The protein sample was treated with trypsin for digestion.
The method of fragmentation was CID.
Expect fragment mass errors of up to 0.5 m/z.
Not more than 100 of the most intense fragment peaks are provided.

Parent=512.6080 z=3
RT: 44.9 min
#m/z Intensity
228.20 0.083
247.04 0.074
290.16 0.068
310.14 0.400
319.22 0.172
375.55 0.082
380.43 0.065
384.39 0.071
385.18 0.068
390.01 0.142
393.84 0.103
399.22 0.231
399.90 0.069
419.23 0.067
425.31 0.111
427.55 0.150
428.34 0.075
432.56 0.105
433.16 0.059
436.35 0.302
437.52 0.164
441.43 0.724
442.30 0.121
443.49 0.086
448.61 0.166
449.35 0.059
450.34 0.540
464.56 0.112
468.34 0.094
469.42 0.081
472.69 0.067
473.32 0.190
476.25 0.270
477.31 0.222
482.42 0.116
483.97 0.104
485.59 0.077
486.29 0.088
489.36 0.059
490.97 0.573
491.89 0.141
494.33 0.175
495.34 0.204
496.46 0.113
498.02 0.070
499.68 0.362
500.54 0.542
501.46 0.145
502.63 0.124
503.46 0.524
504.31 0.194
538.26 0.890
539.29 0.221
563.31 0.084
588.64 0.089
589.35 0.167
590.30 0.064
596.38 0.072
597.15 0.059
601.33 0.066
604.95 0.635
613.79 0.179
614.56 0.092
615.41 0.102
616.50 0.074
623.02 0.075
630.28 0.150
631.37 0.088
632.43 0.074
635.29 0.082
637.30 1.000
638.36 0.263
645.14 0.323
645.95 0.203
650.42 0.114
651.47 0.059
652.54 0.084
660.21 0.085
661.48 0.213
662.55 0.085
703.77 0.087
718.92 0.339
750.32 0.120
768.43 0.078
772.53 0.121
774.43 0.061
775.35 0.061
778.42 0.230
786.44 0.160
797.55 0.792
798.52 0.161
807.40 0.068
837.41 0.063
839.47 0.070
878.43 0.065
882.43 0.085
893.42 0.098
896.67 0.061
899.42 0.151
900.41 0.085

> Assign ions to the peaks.
637.30 = y5, 538.26 = y4, 441.43 = y11+++ or b8-H2O++, 604.95 = b11-H2O++, 490.97 = b9-H2O++, 450.34 = b8++, 310.14 = y2, 499.68 = b9++, 638.36 = y5 isotope, 539.29 = y4 isotope, 661.48 = y11++, 613.79 = b11++, 786.44 = b7, 899.42 = b8, 750.32 = y6, 425.31 = y3, 393.84 = b7++, 615.41 = b5, 486.29 = b4, 900.41 = b8 isotope, 807.40 = y7

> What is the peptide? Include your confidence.
* TIRDENGLVIDYK	0.99

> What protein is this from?
Formate acetyltransferase (SAMN02745229_02783, A0A1M5ZWD1, Butyrivibrio fibrisolvens), residues 554 to 566.